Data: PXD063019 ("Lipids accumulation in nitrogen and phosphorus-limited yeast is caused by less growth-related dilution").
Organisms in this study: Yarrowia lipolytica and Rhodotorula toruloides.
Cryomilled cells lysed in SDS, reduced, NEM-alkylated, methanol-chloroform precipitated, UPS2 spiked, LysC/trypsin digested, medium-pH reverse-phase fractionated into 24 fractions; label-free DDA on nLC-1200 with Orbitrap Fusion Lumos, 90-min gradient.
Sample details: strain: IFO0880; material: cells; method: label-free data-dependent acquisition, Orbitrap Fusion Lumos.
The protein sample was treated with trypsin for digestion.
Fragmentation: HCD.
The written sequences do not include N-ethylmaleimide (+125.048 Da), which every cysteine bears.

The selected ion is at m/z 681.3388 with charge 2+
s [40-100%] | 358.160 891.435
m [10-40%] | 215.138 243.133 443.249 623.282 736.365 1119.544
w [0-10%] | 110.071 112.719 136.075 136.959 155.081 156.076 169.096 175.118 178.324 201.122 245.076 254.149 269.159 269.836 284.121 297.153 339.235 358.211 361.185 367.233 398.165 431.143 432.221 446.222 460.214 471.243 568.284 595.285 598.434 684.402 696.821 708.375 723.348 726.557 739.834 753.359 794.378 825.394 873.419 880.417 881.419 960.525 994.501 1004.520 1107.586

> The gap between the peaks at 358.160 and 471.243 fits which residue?
Observed difference: 113.083. Matching residue: leucine or isoleucine (L/I). Residue mass: 113.084.

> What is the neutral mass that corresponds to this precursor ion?
(m/z − 1.00728) × 2 = 1360.663 Da.

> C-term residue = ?
The residue is histidine (H).

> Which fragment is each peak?
y1 156.076, y2 269.159, y3 432.221, y4 595.285, y6 723.348, y7 794.378, y8 891.435, y8(2+) 446.222, y9 1004.520, y10 1119.544, b2 243.133, b3 358.160, b4 471.243, a2 215.138, a4 443.249, internal-PA 169.096, internal-ED 245.076, internal-PAGA 297.153, internal-PAGAYY 623.282, imm H 110.071, imm Y 136.075

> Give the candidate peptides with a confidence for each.
IEDIPAGAYYLH
Estimated confidence: 0.99

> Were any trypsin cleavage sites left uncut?
Zero.

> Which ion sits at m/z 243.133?
Ion: b2. m/z: 243.133. Corresponds to the first 2 residues (IE), charge 1+.

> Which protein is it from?
asparagine--tRNA ligase (FGENESH: predicted gene_2.193, A0A0K3C8H1, Rhodotorula toruloides), residues 1014 to 1025; number of other genes with the same peptide: 1.

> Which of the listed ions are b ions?
b2, b3 and b4.